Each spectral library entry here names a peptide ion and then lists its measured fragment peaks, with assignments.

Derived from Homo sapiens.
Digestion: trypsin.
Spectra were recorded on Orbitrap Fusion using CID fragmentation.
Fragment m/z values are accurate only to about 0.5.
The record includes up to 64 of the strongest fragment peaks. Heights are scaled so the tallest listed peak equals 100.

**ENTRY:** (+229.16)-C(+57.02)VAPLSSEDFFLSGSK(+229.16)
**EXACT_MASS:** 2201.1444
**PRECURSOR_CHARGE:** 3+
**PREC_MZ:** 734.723
# mz;int;annotation
1336.63;2;b10 M+1
1335.68;5;b10
1189.57;3;b9 M+1
1188.67;4;b9
1123.51;3;
1037.46;3;
1036.46;4;
923.36;3;
914.45;72;
913.02;3;
905.19;4;
900.66;4;
899.87;3;
891.03;2;
871.22;3;
870.25;3;
867.50;4;y6
862.06;32;
861.33;14;b14-H2O^2
858.67;3;
857.57;3;
849.51;3;y6-H2O
842.34;100;b13^2
833.08;8;
828.29;4;
826.38;2;
798.81;94;b12^2
776.20;3;
775.23;4;
770.51;9;b5
742.25;47;b11^2
729.09;3;
724.06;5;
722.99;37;
721.65;5;
720.45;12;y5
719.39;4;
717.17;3;
715.45;5;
713.32;3;
702.41;7;y5-H2O
685.14;2;
669.37;4;
668.45;19;b10^2
630.14;2;
608.44;7;y4 M+1
607.37;26;y4
595.08;6;
590.34;2;
589.34;9;y4-H2O
571.43;2;
561.43;5;b3 M+1
560.30;25;b3
521.30;11;y3 M+1
520.33;48;y3
503.30;3;
502.27;11;y3-H2O
489.18;5;b2
484.24;4;
464.38;5;y2 M+1
463.28;29;y2
427.23;4;
377.27;5;y1 M+1
376.22;34;y1
$$$$
Match probability: 99%